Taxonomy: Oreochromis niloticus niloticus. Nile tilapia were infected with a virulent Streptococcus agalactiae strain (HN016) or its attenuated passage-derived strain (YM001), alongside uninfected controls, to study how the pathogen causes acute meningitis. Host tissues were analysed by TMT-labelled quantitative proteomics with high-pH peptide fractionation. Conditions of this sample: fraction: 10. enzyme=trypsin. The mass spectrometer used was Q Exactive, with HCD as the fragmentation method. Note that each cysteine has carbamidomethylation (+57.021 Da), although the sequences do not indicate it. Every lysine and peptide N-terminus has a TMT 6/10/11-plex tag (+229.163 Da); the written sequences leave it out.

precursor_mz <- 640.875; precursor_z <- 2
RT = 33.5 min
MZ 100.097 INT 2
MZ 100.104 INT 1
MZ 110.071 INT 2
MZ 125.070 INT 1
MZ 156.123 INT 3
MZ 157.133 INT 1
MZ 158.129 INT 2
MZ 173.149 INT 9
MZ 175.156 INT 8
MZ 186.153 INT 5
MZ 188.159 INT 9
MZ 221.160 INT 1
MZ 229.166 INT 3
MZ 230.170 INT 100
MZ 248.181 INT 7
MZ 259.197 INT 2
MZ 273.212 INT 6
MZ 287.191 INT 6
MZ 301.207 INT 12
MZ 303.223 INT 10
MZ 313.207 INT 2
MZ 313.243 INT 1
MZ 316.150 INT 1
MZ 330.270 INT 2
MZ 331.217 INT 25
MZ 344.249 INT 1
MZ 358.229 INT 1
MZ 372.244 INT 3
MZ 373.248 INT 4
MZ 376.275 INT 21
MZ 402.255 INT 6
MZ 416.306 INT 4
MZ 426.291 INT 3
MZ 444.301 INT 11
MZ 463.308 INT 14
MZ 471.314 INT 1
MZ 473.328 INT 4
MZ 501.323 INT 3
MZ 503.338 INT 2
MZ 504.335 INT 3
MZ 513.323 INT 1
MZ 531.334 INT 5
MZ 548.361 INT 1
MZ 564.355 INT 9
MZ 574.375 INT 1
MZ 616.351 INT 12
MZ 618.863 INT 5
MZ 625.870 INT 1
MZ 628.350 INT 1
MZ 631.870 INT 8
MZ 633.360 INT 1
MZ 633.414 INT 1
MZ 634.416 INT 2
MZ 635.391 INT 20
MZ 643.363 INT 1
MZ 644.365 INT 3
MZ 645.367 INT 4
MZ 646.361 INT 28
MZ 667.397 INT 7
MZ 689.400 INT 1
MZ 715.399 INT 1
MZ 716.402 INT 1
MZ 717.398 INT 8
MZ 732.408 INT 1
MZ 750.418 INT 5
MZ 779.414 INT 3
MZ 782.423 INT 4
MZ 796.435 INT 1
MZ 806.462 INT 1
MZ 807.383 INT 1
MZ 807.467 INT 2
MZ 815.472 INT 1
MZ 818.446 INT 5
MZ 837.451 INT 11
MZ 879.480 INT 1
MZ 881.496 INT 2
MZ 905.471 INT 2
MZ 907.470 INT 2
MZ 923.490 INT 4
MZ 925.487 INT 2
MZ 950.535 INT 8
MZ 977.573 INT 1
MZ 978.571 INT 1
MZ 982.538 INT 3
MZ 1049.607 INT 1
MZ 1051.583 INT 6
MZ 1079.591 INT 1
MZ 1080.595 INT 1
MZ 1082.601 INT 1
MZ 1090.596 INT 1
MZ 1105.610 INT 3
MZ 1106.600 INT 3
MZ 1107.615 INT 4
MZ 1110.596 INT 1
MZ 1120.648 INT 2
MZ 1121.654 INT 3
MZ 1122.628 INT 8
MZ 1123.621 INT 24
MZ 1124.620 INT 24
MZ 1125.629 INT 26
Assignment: TLSDATSK, probability 0.99
Modifications: only the fixed ones; Elemental formula: C49[13C]8H99N11[15N]2O19; Matched intensity: 51%; Cleavages seen: 7 of 7; Protein match: Family with sequence similarity 49 member Ba (LOC100704126, A0A669CME4); Position in protein: 228-235; Precursor neutral mass: 1279.735 Da; Order not shown by the fragments: none
Ions assigned: 230.170 tag ion; 646.361 b4; 331.217 b1; 376.275 y1; 635.391 y4; 463.308 y2; 837.451 y6; 444.301 b2; 303.223 a1; 564.355 y3; 717.398 b5; 631.870 parent-H2O(2+); 950.535 y7; 750.418 y5; 531.334 b3; 818.446 b6; 416.306 a2; 426.291 b2-H2O; 905.471 b7; 503.338 a3; 628.350 b4-H2O; 316.150 int(LSD); 732.408 y5-H2O; 689.400 a5; 513.323 b3-H2O